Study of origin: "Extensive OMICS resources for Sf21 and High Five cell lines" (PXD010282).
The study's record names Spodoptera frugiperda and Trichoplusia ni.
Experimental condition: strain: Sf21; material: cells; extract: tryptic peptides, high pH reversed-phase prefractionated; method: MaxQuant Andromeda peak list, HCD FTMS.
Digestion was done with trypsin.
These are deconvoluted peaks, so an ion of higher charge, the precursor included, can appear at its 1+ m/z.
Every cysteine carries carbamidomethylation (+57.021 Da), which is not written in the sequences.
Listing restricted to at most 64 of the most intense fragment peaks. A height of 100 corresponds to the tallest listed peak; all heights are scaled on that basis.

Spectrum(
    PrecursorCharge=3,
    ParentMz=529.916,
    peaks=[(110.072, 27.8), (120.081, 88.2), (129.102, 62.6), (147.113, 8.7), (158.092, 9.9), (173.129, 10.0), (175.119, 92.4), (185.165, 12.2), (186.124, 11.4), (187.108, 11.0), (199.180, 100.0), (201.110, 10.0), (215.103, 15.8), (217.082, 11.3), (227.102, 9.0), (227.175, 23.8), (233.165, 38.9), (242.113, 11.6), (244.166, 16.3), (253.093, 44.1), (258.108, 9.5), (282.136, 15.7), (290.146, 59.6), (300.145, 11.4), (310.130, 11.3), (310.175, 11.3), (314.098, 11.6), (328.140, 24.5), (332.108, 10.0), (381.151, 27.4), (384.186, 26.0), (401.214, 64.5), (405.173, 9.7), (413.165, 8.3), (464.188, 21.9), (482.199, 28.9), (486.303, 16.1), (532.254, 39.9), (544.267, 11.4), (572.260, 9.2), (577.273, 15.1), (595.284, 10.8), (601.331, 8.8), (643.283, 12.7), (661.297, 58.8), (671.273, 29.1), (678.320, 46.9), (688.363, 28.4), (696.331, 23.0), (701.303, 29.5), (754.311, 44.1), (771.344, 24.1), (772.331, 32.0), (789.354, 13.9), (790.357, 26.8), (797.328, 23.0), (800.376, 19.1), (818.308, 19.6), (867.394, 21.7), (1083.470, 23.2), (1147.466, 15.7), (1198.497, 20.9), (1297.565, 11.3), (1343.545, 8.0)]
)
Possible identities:
#1 IIVDSEIM(ox)HEDDR | confident, 99%
Formula: C65H106N18O26S
Theoretical neutral mass: 1586.7246 Da
Intensity explained: 33%
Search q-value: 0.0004
Precursor neutral mass: 1586.726 Da
Labelled peaks: imm(H) 110.072 | y1-NH3 158.092 | y1 175.119 | a2 199.180 | b2 227.175 | y2 290.146 | DSE-H2O internal 314.098 | DSE internal 332.108 | y3 405.173 | y5 671.273 | y6-CH4SO 754.311 | y6 818.308 | y7-CH4SO 867.394 | y9-CH4SO 1083.470 | y9 1147.466 | y10-CH4SO 1198.497 | y11-CH4SO 1297.565 | y11-H2O 1343.545